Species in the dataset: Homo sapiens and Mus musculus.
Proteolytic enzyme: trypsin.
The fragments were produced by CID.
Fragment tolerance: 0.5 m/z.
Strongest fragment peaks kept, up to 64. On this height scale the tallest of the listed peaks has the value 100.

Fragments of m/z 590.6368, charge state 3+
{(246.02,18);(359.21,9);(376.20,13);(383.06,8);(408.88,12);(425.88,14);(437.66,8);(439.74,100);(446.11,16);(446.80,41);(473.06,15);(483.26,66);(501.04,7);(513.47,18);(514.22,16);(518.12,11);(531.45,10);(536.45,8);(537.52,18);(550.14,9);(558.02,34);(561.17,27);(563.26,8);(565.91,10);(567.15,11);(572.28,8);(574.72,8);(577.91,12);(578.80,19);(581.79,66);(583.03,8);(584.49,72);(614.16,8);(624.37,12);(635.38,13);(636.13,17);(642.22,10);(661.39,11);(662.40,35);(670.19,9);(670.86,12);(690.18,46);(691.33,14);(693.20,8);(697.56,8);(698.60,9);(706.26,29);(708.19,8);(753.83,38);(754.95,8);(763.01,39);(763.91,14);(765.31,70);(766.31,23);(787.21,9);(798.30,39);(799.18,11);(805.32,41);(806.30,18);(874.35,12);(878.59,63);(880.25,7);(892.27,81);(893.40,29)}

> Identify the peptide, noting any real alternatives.
[+229.1629]-YLMAGISDEDSLAR
Chance of being right: 99%

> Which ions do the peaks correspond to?
- 246.02: y2
- 359.21: y3
- 446.11: y4
- 446.80: y8 2+
- 483.26: b7 2+
- 561.17: y5
- 567.15: y11 2+
- 584.49: precursor-H2O 3+
- 690.18: y6
- 691.33: y6 iso1
- 706.26: b11 2+
- 708.19: b4
- 753.83: b12-H2O 2+
- 763.01: b12 2+
- 765.31: b5
- 766.31: b5 iso1
- 798.30: b13 2+
- 805.32: y7
- 806.30: y7 iso1
- 892.27: y8
- 893.40: y8 iso1

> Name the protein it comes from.
1-phosphatidylinositol 4,5-bisphosphate phosphodiesterase eta-2 (PLCH2, O75038, Homo sapiens), residues 152 to 165; number of other genes with the same peptide: 1.

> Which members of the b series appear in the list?
b4, b5, b7, b11, b12 and b13.